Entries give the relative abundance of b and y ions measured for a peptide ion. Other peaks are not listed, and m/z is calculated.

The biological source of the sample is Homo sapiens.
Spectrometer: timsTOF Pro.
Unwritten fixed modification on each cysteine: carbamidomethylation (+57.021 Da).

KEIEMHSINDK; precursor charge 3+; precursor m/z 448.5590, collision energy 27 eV
357.182; 932 [y6++]
371.229; 701 [b3]
422.703; 581 [y7++]
428.205; 1000 [b7++]
489.267; 658 [y4]
500.271; 513 [b4]
576.299; 966 [y5]
599.282; 530 [b10++]
631.312; 470 [b5]
713.358; 530 [y6]
844.398; 367 [y7]
855.403; 846 [b7]
973.441; 530 [y8]
1086.525; 590 [y9]

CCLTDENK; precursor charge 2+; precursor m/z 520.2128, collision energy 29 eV
390.198; 418 [y3]
505.225; 448 [y4]
606.273; 1000 [y5]
650.227; 424 [b5]
719.357; 430 [y6]
879.388; 448 [y7]

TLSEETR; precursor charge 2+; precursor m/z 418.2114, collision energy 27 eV
276.167; 852 [y2]
405.209; 500 [y3]
534.252; 697 [y4]
621.284; 1000 [y5]
734.368; 366 [y6]

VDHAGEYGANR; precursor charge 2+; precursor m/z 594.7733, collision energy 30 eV
352.162; 612 [b3]
417.220; 644 [y4]
423.199; 450 [b4]
580.284; 535 [y5]
709.326; 341 [y6]
766.348; 892 [y7]
837.385; 1000 [y8]
1089.471; 512 [y10]